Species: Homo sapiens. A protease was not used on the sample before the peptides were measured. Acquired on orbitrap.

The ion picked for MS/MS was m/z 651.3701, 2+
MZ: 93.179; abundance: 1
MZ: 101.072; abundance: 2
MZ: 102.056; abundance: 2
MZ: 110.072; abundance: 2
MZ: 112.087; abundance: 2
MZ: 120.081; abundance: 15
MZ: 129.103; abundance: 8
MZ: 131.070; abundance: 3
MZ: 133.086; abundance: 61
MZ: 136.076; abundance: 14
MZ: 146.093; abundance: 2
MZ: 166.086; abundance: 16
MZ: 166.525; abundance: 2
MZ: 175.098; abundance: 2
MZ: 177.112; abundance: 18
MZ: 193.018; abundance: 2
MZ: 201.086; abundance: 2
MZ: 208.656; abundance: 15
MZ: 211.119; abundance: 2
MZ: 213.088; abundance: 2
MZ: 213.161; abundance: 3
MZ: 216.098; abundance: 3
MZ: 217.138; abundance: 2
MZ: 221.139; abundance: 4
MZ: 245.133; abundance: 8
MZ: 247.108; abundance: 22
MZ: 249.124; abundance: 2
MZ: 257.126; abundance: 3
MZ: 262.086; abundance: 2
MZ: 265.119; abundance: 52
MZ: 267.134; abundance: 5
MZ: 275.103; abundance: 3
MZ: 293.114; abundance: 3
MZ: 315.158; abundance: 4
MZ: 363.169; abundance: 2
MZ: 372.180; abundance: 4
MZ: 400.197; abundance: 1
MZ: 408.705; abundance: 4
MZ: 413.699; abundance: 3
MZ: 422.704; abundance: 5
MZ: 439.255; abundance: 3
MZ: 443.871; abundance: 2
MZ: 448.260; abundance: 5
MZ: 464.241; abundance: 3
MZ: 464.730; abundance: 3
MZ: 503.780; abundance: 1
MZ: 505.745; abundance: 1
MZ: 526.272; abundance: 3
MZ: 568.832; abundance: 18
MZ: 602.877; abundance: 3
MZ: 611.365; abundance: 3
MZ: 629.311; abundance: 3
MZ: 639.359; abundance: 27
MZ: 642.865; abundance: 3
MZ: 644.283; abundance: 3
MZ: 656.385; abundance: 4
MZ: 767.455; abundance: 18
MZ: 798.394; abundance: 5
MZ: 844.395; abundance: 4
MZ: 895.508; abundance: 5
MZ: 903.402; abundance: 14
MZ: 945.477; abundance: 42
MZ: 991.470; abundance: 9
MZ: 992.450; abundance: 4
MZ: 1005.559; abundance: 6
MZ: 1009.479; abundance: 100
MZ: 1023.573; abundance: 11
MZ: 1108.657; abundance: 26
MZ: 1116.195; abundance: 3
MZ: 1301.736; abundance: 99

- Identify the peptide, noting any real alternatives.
  ARNPSLKQQLF, probability 0.99

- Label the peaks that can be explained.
  1301.736 [parent]; 639.359 [b6]; 568.832 [b10++]; 767.455 [b7]; 166.086 [y1]; 120.081 [F immonium]; 1023.573 [b9]; 1005.559 [b9-H2O]; 448.260 [b8++]; 895.508 [b8]; 439.255 [b8-H2O++]; 611.365 [a6]; 526.272 [b5]; 211.119 [b2-NH3]; 101.072 [Q immonium]; 112.087 [R-NH3 immonium]; 503.780 [b9-NH3++]

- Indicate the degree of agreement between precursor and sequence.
  Error in ppm: +0.4 (calculated m/z 651.3699).

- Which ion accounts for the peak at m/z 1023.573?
  The signal at m/z 1023.573 corresponds to b9, namely the first 9 residues (ARNPSLKQQ), charge 1+.

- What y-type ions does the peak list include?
  y1.